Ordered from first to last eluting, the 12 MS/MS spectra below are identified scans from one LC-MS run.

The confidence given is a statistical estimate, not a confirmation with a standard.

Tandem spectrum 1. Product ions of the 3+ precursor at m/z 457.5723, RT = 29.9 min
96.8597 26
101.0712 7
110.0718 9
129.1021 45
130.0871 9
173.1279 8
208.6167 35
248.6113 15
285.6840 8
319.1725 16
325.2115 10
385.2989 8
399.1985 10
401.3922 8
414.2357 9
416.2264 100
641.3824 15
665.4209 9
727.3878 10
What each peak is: 319.1725 y3, 416.2264 y4, 208.6167 y4^2+, 414.2357 b4, 399.1985 y4-NH3
Peptide candidates:
1. VAKDIAENNPGSR | 90%

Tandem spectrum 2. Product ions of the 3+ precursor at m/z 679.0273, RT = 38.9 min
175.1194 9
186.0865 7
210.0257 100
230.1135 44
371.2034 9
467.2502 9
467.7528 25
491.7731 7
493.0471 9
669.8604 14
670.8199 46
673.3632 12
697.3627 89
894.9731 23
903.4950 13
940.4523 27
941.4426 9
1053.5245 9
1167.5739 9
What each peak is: 371.2034 y3, 697.3627 y7, 940.4523 y9, 1053.5245 y10, 1167.5739 y11, 230.1135 b2, 491.7731 b9^2+, 669.8604 b12^2+, 894.9731 y17-NH3^2+
Peptide candidates:
1. TQTGRKPVNLNEPTGAHSK | 90%

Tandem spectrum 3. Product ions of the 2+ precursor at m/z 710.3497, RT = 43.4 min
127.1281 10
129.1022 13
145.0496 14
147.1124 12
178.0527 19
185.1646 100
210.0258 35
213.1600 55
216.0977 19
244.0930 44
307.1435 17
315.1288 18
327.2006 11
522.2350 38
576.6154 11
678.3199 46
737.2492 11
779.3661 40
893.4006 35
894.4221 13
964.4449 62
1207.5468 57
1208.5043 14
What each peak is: 147.1124 y1, 307.1435 y2, 522.2350 y4, 678.3199 y6, 779.3661 y7, 893.4006 y8, 964.4449 y9, 1207.5468 y11, 213.1600 b2, 327.2006 b3, 129.1022 y1-H2O, 185.1646 a2, 216.0977 internal NT, 244.0930 internal NE, 315.1288 internal NEA
Peptide candidates:
1. LVNEANTGVSQC[Carbamidomethyl]K | 99%

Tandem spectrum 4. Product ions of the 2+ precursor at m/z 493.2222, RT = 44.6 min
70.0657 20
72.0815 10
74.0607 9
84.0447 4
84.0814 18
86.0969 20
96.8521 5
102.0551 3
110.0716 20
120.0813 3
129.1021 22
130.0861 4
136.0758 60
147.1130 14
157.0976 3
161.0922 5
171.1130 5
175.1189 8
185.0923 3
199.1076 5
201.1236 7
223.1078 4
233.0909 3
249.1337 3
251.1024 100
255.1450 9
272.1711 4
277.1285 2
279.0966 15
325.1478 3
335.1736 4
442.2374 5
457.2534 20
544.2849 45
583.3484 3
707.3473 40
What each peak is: 175.1189 y1, 272.1711 y2, 457.2534 y4, 544.2849 y5, 707.3473 y6, 279.0966 b2, 255.1450 y2-NH3, 251.1024 a2, 70.0657 imm(P), 84.0447 imm(Q-NH3), 136.0758 imm(Y)
Peptide candidates:
1. DYYSGQPR | 99%

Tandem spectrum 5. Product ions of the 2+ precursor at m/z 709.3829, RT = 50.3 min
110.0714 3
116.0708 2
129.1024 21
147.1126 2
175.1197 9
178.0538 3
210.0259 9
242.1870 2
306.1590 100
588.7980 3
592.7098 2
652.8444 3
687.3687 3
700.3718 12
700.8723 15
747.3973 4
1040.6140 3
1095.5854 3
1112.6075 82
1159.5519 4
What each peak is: 175.1197 y1, 306.1590 y2, 747.3973 y6, 588.7980 y10^2+, 652.8444 y11^2+, 242.1870 b2, 1112.6075 b10, 1159.5519 y10-NH3, 1095.5854 b10-NH3, 700.8723 precursor-NH3^2+
Peptide candidates:
1. IKQTAEGLRDMR | 90%

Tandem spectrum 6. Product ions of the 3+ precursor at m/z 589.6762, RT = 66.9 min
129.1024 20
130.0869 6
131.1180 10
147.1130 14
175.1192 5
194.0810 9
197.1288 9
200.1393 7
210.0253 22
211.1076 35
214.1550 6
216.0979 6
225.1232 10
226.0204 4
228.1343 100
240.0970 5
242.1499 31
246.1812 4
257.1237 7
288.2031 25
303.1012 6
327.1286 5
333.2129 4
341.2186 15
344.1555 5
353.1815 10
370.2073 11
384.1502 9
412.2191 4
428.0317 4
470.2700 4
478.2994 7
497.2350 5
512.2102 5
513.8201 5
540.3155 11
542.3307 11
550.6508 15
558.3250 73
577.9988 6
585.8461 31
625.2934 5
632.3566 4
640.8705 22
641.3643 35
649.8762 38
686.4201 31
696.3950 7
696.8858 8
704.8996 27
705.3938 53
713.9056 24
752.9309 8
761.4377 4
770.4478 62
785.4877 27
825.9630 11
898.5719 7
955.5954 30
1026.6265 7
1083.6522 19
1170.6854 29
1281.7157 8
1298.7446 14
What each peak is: 175.1192 y1, 288.2031 y2, 1170.6854 y11, 585.8461 y11^2+, 242.1499 b2, 1281.7157 b14, 225.1232 b2-NH3, 214.1550 a2
Peptide candidates:
1. QLAAAAALNSLSLGTPIR | 90%

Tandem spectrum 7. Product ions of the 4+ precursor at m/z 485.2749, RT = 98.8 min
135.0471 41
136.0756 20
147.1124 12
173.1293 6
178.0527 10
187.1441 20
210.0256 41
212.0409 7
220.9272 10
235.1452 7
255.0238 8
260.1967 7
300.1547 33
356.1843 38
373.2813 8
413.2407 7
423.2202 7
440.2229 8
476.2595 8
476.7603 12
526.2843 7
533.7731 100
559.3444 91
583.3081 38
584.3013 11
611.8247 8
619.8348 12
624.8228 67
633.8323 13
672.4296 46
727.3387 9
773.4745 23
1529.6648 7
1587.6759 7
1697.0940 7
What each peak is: 147.1124 y1, 260.1967 y2, 373.2813 y3, 187.1441 y3^2+, 559.3444 y5, 672.4296 y6, 773.4745 y7, 476.2595 b9^2+, 533.7731 b10^2+, 356.1843 b10^3+, 583.3081 b11^2+, 633.8323 b12^2+, 624.8228 b12-H2O^2+, 300.1547 internal IGE, 413.2407 internal IGEL
Peptide candidates:
1. DSRRPKPGGDVTIGELLK | 90%

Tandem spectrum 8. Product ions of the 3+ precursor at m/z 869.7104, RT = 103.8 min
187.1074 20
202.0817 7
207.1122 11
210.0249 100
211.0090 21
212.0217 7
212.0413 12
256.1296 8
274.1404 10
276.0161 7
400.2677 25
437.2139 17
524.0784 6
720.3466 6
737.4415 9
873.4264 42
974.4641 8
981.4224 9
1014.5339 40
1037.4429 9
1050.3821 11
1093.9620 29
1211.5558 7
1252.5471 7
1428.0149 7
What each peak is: 400.2677 y3, 873.4264 y7, 437.2139 y7^2+, 974.4641 y8, 1252.5471 y10, 1093.9620 y18^2+, 187.1074 b2, 274.1404 b3, 256.1296 b3-H2O
Peptide candidates:
1. SVSFPEC[Carbamidomethyl]GSEFQDYTPC[Carbamidomethyl]TDPKR | 90%

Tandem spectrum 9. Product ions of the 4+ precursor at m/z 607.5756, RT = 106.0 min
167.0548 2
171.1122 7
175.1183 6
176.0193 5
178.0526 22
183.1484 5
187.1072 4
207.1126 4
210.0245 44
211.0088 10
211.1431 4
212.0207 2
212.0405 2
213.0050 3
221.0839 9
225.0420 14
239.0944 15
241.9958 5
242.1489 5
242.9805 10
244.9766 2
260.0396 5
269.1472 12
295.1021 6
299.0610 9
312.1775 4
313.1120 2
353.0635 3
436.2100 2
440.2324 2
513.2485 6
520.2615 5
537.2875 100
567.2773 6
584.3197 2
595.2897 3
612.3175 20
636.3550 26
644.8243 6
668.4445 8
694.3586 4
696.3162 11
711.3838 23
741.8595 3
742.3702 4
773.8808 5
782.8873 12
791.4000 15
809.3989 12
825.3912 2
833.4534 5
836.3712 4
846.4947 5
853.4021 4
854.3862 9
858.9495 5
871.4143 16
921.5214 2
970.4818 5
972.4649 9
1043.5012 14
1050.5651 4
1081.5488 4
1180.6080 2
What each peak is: 175.1183 y1, 312.1775 y2, 440.2324 y3, 537.2875 y4, 269.1472 y4^2+, 636.3550 y5, 846.4947 y7, 858.9495 y15^2+, 612.3175 b6, 711.3838 b7, 921.5214 b9, 1050.5651 b10, 791.4000 b15^2+, 520.2615 y4-NH3, 595.2897 b6-NH3, 694.3586 b7-NH3, 782.8873 b15-NH3^2+, 584.3197 a6, 183.1484 internal PI-CO, 211.1431 internal PI, 513.2485 internal PGMNL
Peptide candidates:
1. VPGMNLVPIEKSDSNPLVPQHR | 90%

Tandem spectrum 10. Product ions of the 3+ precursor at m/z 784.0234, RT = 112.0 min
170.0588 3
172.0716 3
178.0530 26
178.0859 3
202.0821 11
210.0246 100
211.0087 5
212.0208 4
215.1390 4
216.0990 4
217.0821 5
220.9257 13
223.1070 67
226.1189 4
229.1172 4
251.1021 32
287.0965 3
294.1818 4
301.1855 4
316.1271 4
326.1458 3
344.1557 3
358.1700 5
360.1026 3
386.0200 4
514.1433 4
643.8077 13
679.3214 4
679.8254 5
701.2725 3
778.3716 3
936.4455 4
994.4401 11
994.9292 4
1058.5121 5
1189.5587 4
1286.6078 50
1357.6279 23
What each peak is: 294.1818 y2, 1058.5121 y9, 1189.5587 y10, 1286.6078 y11, 643.8077 y11^2+, 1357.6279 y12, 679.3214 y12^2+, 251.1021 b2, 223.1070 a2, 172.0716 internal GN, 217.0821 internal TD, 229.1172 internal ID, 287.0965 internal DGN, 360.1026 internal DED, 679.8254 y12^2+ M+1
Peptide candidates:
1. SYIDEDGNVAPMTDDKASFFK | 90%

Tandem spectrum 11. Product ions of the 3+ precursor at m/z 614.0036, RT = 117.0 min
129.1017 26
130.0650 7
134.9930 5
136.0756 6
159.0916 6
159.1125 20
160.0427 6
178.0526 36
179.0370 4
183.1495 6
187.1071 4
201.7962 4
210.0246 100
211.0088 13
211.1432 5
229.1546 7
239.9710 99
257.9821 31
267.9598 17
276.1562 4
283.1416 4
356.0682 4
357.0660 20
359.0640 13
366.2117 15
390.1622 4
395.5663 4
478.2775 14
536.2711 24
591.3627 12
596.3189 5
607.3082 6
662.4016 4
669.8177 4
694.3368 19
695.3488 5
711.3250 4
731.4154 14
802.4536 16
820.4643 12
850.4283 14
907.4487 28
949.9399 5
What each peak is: 276.1562 y2, 536.2711 y4, 607.3082 y5, 694.3368 y6, 850.4283 y8, 907.4487 y9, 478.2775 b5, 591.3627 b6, 662.4016 b7, 820.4643 b9, 129.1017 y1-H2O, 731.4154 b8-H2O, 366.2117 b8-H2O^2+, 136.0756 imm(Y)
Peptide candidates:
1. HVLAGIASALGGVSAPYEK | 99%

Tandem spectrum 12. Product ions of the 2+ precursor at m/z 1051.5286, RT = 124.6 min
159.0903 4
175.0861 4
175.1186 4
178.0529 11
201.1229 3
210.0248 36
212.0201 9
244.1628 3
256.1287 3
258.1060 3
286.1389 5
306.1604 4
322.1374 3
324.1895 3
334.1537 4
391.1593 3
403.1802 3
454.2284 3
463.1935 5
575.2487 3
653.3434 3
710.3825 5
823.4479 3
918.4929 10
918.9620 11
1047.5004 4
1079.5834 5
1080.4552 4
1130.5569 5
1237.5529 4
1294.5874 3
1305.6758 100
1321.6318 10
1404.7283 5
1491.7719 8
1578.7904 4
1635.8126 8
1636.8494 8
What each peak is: 175.1186 y1, 710.3825 y6, 1079.5834 y9, 1305.6758 y11, 653.3434 y11^2+, 1404.7283 y12, 1491.7719 y13, 1578.7904 y14, 1635.8126 y15, 286.1389 b3-H2O, 201.1229 internal LS, 258.1060 internal EQ, 322.1374 internal TYG, 454.2284 internal VPEQ
Peptide candidates:
1. TTTYGSSVPEQQITAYLSR | 90%

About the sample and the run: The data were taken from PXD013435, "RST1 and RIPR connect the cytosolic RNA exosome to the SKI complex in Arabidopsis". Organism: Arabidopsis thaliana. Recorded for this sample: strain: Col-0; material: flower buds. The enzyme used for digestion was trypsin. MS instrument: Q Exactive.